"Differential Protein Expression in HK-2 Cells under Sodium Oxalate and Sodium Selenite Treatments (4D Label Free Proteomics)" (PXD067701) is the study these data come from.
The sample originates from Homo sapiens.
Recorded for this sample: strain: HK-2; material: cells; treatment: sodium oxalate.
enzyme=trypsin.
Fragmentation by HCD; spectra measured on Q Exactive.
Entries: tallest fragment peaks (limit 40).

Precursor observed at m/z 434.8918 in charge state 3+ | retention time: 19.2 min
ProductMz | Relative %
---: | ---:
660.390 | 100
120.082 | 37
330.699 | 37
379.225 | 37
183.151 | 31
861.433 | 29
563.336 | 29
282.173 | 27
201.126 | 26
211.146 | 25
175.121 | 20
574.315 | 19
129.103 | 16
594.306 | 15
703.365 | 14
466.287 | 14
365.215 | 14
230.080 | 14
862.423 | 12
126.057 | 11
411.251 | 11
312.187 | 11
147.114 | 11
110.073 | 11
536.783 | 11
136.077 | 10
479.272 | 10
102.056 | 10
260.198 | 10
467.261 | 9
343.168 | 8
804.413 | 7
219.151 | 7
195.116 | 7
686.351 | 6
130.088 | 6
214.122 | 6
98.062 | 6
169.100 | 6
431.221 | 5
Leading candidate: VNDLGTEYVHR (prob. 0.99)
Elemental formula: C56H87N17O19; Precursor error: +13.2 ppm; Bond coverage: 8 of 10; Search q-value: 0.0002; Source protein: Glutaminase kidney isoform, mitochondrial (GLS, O94925); Residues: 297-307; Species: Homo sapiens; Order not shown by the fragments: V1-N2, D3-L4
Assigned peaks:
| m/z | ion |
|---|---|
| 861.433 | y_7 |
| 175.121 | y_1 |
| 574.315 | y_4 |
| 703.365 | y_5 |
| 411.251 | y_3 |
| 312.187 | y_2 |
| 110.073 | immonium H |
| 136.077 | immonium Y |
| 102.056 | immonium E |
| 343.168 | internal-NDL |
| 804.413 | y_6 |
| 214.122 | b_2 |
| 431.221 | y_7 2+ |